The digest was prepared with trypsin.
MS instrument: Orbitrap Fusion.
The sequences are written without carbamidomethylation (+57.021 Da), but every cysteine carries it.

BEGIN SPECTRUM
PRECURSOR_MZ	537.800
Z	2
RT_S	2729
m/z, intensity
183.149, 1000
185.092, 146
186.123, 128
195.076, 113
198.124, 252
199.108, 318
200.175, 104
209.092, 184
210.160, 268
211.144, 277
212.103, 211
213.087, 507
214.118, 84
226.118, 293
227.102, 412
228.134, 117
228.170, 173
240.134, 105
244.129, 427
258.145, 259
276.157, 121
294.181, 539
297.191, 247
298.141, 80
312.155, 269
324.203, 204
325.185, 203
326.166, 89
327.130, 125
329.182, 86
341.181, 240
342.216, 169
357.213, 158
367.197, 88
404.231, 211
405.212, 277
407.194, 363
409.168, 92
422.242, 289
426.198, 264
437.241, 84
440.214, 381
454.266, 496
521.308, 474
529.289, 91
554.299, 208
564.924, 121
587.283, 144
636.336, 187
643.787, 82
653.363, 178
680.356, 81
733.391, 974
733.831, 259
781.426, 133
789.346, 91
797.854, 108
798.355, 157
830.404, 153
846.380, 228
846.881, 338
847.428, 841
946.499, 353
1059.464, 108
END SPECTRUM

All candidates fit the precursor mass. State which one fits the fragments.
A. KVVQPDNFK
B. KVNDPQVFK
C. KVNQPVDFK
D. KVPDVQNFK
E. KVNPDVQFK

Result: E, KVNPDVQFK.

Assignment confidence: secure
Ion assignments:
a2: 200.18
b2-18: 210.16
b2-17: 211.14
b2: 228.17
y2: 294.18
PDV internal: 312.16
b3-18: 324.20
b3-17: 325.19
NPD internal: 327.13
b3: 342.22
y6(2+): 367.20
y3-18: 404.23
y3-17: 405.21
y3: 422.24
VNPD internal: 426.20
PDVQ internal: 440.21
y4: 521.31
parent-17(2+): 529.29
b5: 554.30
PDVQF internal: 587.28
y5: 636.34
b6: 653.36
y6: 733.39
b7: 781.43
y7-17: 830.40
y7: 847.43
y8: 946.50